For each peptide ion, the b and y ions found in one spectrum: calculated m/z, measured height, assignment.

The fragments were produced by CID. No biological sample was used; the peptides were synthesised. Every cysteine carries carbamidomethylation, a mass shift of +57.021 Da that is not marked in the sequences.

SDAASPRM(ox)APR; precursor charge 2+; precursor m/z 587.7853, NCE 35
274.10	15	b3
343.21	15	y3
345.14	15	b4
372.20	15	y6^2+
486.76	999	y9^2+
544.27	44	y10^2+
903.40	15	b9

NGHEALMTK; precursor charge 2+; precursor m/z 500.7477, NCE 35
147.11	20	y1
248.16	40	y2
309.13	40	b3
379.20	40	y3
415.22	609	y7^2+
427.69	30	b8^2+
438.17	40	b4
443.73	150	y8^2+
492.29	999	y4
509.21	20	b5
563.32	80	y5
622.29	50	b6
692.36	170	y6
753.33	80	b7
829.42	30	y7
854.38	40	b8

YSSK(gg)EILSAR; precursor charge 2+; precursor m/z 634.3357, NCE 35
246.16	90	y2
251.10	40	b2
333.19	729	y3
446.27	539	y4
465.77	130	y7^2+
509.29	999	y8^2+
511.76	20	b8^2+
547.28	20	b9^2+
552.80	290	y9^2+
559.36	430	y5
580.27	140	b4
688.40	609	y6
709.32	120	b5
822.40	240	b6
930.54	140	y7
935.48	519	b7
1017.57	150	y8
1022.52	100	b8
1093.55	90	b9
1104.60	30	y9

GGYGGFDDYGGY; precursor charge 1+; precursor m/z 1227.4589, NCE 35
392.16	31	b5
459.19	62	y4
539.22	78	b6
574.21	47	y5
654.25	375	b7
689.24	109	y6
769.28	531	b8
836.31	125	y7
893.33	172	y8
932.34	999	b9
950.35	578	y9
989.36	406	b10
1046.39	515	b11
1113.42	437	y10
1170.44	31	y11

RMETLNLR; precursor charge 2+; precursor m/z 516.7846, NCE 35
175.12	290	y1
288.15	200	b2
373.19	20	b6^2+
402.25	70	y3
417.19	460	b3
429.73	30	b7^2+
616.38	669	y5
631.32	310	b5
745.42	999	y6
858.45	539	b7
876.46	679	y7

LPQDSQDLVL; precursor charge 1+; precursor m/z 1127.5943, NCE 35
454.23	90	b4
541.26	30	b5
669.32	50	b6
784.35	320	b7
897.43	310	b8
917.46	10	y8
996.50	999	b9
1014.51	60	y9

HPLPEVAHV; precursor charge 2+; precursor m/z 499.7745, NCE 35
213.13	50	y4^2+
235.12	380	b2
255.15	160	y2
326.18	140	y3
348.20	70	b3
372.71	50	b7^2+
382.72	30	y7^2+
425.25	60	y4
431.25	579	y8^2+
441.24	999	b8^2+
554.29	10	y5
574.30	30	b5
651.35	549	y6
673.37	30	b6
744.40	300	b7
764.43	350	y7
861.48	330	y8
881.46	30	b8

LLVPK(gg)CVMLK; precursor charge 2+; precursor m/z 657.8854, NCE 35
227.18	60	b2
326.24	40	b3
391.24	10	y3
495.27	999	y7^2+
544.80	500	y8^2+
601.34	30	y9^2+
650.34	10	y5
989.53	290	y7
1088.60	40	y8
1168.66	20	b9

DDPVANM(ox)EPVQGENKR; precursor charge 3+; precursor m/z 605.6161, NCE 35
427.18	10	b4
464.25	10	y8^2+
498.22	20	b5
528.78	999	y9^2+
659.31	70	y11^2+
694.83	140	y12^2+
744.37	40	y13^2+
792.89	140	y14^2+

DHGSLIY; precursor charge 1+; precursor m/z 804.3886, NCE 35
253.09	30	b2
310.11	20	b3
397.15	50	b4
510.23	260	b5
623.31	999	b6
689.36	50	y6

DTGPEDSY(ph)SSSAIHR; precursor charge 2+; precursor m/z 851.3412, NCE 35
312.18	140	y2
425.26	120	y3
496.30	110	y4
500.20	40	b5
544.23	30	y9^2+
583.33	120	y5
601.75	50	y10^2+
615.23	80	b6
666.27	40	y11^2+
670.36	140	y6
702.26	40	b7
714.79	509	y12^2+
743.30	809	y13^2+
757.40	290	y7
764.29	20	b14^2+
793.83	999	y14^2+
945.29	50	b8
1000.42	180	y8
1032.32	30	b9
1087.46	470	y9
1119.35	20	b10
1202.48	210	y10
1206.38	20	b11
1277.42	30	b12
1331.53	20	y11
1390.50	60	b13
1428.58	20	y12
1485.60	10	y13
1527.56	70	b14

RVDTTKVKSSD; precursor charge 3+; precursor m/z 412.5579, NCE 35
134.04	85	y1
221.08	51	y2
256.18	17	b2
268.14	68	y5^2+
308.11	51	y3
332.19	119	y6^2+
371.20	745	b3
382.71	525	y7^2+
400.73	999	b7^2+
433.23	982	y8^2+
436.20	85	y4
464.78	119	b8^2+
472.25	152	b4
490.75	102	y9^2+
508.30	169	b9^2+
535.27	508	y5
540.28	51	y10^2+
551.81	186	b10^2+
573.30	305	b5
663.37	169	y6
701.39	85	b6
764.41	34	y7

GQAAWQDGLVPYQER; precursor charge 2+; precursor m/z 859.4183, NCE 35
432.22	20	y3
514.24	20	b5
642.30	20	b6
692.34	999	y5
695.84	20	y11^2+
757.33	30	b7
791.40	150	y6
904.49	10	y7
927.43	70	b9
961.51	70	y8
1026.50	519	b10
1076.54	60	y9
1204.60	60	y10
1286.62	20	b12
1390.68	30	y11

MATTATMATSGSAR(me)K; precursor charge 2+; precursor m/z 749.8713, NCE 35
304.13	60	b3
317.23	30	y2
388.27	90	y3
396.22	40	y8^2+
405.18	50	b4
461.74	50	y9^2+
475.30	70	y4
476.22	70	b5
512.27	140	y10^2+
532.32	370	y5
547.78	190	y11^2+
577.27	110	b6
598.31	210	y12^2+
619.35	529	y6
648.83	529	y13^2+
676.82	280	b14^2+
684.35	140	y14^2+
708.31	200	b7
720.40	749	y7
779.34	40	b8
791.44	909	y8
880.39	40	b9
922.48	549	y9
967.42	30	b10
1023.53	999	y10
1024.44	160	b11
1094.56	230	y11
1182.51	30	b13
1195.61	130	y12
1296.66	60	y13
1352.63	50	b14
1367.69	10	y14